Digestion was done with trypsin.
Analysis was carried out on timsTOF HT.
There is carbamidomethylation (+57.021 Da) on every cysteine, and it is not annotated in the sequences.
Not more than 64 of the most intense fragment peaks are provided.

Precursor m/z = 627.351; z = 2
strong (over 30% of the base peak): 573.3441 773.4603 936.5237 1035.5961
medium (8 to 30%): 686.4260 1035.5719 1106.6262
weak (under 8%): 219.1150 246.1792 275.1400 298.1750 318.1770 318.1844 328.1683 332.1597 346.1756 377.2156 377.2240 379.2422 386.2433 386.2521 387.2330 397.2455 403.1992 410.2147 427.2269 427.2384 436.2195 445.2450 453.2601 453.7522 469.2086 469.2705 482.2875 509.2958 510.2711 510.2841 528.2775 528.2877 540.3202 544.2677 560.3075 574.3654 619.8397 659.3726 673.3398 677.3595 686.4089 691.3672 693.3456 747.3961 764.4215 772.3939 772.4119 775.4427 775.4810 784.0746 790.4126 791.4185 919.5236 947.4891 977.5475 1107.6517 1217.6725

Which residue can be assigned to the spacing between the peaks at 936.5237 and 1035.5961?
The distance between the peaks is 99.0724, which fits the residue mass of valine (V), 99.0684.

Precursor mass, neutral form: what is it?
Computed: 1252.687 Da. Method: (m/z − 1.00728) × 2.

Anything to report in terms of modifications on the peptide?
The answer is no.

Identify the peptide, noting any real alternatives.
* FAVYSLPVMVK | 0.99

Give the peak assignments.
246.18 is y2, 377.22 is y3, 573.34 is y5, 686.43 is y6, 773.46 is y7, 387.23 is y7²⁺, 936.52 is y8, 1035.60 is y9, 1106.63 is y10, 219.12 is b2, 318.18 is b3, 509.30 is y9-H2O²⁺, 298.18 is SLP internal, 328.17 is PVM internal, 397.25 is SLPV internal, 427.24 is PVMV internal

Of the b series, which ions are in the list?
b2 and b3.

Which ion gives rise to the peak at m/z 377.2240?
That's y3 at m/z 377.2240, in other words the last 3 residues (MVK), charge 1+.

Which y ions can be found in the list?
y2, y3, y5, y6, y7, y8, y9 and y10.

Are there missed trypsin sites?
No missed cleavages.